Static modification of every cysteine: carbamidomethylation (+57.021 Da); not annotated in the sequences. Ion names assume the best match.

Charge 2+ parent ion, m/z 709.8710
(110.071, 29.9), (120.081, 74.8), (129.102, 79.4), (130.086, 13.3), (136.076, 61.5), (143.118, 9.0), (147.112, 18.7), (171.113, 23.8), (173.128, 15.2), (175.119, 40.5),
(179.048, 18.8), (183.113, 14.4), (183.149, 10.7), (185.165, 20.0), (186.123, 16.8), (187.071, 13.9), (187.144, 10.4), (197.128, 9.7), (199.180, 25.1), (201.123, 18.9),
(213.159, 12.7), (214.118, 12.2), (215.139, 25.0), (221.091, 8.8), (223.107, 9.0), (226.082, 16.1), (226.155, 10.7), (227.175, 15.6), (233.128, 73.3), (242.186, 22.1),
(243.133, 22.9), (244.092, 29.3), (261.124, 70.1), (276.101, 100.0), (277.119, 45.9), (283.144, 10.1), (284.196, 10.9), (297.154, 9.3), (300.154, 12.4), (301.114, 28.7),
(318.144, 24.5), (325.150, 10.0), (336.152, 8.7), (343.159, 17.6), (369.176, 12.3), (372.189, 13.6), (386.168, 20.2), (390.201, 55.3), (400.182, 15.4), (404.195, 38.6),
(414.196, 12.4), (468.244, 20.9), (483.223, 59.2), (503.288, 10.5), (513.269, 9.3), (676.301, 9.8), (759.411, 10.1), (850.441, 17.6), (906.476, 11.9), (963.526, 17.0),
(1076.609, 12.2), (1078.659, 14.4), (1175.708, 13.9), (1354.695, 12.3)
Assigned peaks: 179.048 y1 +C | 276.101 y2 +P | 404.195 y3 +K | 759.411 y6 +EII | 906.476 y7 +F | 171.113 b2 +IG | 300.154 b3 +E | 414.196 b4 +N | 513.269 b5 +V | 143.118 a2 | 301.114 GEN internal | 325.150 ENV-H2O internal | 343.159 ENV internal | 372.189 FEI-H2O internal | 390.201 FEI internal | 400.182 GENV internal | 503.288 FEII internal | 120.081 imm(F)
Rank 1: IGENVFEIIKPC 99%
Calculated monoisotopic mass: 1417.7275 Da
Precursor error: -0.1 ppm
Explained intensity: 31%
Bonds covered: 8 of 11
Observed mass: 1417.727 Da
Peptide ends: one end was not made by the enzyme
Stretches of unproven order: I1-G2, E7-I9

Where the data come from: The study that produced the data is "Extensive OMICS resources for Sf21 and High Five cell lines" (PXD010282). Organisms in this study: Spodoptera frugiperda and Trichoplusia ni. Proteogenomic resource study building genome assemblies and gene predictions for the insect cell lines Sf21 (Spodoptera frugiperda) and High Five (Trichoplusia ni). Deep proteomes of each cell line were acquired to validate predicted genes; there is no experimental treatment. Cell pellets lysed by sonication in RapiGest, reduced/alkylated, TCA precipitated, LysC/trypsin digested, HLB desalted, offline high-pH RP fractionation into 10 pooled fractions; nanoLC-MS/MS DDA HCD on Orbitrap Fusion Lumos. Digestion was done with trypsin. Where isotope peaks gave a fragment's charge, it was converted to its singly charged m/z.